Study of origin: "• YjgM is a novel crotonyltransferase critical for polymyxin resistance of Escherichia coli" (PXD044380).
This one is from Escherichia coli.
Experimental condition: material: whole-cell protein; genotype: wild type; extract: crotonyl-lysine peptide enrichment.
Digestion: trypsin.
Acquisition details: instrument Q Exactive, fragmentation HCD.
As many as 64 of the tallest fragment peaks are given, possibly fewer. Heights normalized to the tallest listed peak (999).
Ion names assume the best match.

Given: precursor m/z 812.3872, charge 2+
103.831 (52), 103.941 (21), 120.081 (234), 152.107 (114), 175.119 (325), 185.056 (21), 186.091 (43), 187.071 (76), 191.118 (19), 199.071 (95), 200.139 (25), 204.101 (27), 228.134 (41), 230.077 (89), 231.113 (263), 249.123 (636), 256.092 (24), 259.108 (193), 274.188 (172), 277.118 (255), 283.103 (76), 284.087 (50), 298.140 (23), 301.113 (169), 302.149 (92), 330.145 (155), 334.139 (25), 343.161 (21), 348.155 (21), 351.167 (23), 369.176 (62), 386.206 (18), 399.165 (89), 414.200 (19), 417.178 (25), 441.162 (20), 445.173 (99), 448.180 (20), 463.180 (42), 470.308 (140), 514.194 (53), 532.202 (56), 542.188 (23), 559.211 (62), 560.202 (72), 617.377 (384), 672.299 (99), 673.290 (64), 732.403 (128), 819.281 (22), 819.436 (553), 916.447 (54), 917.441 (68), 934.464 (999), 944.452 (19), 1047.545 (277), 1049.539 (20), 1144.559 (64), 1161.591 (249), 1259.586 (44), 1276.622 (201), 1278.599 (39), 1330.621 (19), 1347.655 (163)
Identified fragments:
ion	m/z
F immonium	120.081
y1	175.119
internal AD	187.071
internal NL-CO	200.139
internal NL	228.134
internal DN	230.077
a2	249.123
b2-H2O	259.108
y2	274.188
b2	277.118
internal ADN	301.113
b3-H2O	330.145
internal FAD	334.139
internal DNL	343.161
b3	348.155
internal ADNL	414.200
b4-H2O	445.173
internal FADN	448.180
b4	463.180
y3	470.308
b5-H2O	559.211
b5-NH3	560.202
y4	617.377
b6-H2O	672.299
y5	732.403
y6	819.436
y7-H2O	916.447
y7-NH3	917.441
y7	934.464
y8	1047.545
y9-NH3	1144.559
y9	1161.591
y10-NH3	1259.586
y10	1276.622
y11-NH3	1330.621
y11	1347.655
Match: EFADNLDSDFK(cr)VR (very strong, 99%)
Mods: crotonylation on K11
Elemental formula: C72H106N18O25
Mass error: +1.4 ppm
Share of listed intensity explained: 81%
Bond coverage: 11 of 12
Protein's organism: Escherichia coli